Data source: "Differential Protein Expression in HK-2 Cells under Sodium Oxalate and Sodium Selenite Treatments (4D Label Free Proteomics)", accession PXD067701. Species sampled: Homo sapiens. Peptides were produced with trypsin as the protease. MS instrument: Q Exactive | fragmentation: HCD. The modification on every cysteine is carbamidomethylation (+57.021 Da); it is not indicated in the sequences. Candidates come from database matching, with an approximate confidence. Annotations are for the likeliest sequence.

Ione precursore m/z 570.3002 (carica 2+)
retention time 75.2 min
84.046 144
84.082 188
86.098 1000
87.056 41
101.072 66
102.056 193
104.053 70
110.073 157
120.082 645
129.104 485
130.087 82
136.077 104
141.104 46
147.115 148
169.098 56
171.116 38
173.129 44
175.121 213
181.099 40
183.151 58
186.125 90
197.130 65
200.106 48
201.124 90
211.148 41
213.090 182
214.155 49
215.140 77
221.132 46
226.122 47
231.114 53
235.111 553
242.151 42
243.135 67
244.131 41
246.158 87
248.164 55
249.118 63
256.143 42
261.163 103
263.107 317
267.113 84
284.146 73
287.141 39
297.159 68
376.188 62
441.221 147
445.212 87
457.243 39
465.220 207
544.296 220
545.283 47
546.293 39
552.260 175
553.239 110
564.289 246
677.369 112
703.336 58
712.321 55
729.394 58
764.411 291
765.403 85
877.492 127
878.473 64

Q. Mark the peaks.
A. y(1) = 147.12, y(2) = 248.16, y(4) = 465.22, y(5) = 564.29, y(6) = 677.37, y(7) = 764.41, y(8) = 877.49, b(2) = 263.11, b(3) = 376.19, y(1)-H2O = 129.10, y(1)-NH3 = 130.09, b(4)-H2O = 445.21, a(2) = 235.11, internal LS-CO = 173.13, internal LS = 201.12, internal FL = 261.16, imm. K-NH3 = 84.08, imm. L/I = 86.10, imm. F = 120.08

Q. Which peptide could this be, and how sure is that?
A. DFLSIVGCTK
Assignment confidence: 99%

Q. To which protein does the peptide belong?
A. Cysteine and histidine-rich domain-containing protein 1 (CHORDC1, Q9UHD1), residues 52 to 61.

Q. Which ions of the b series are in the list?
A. b2 and b3.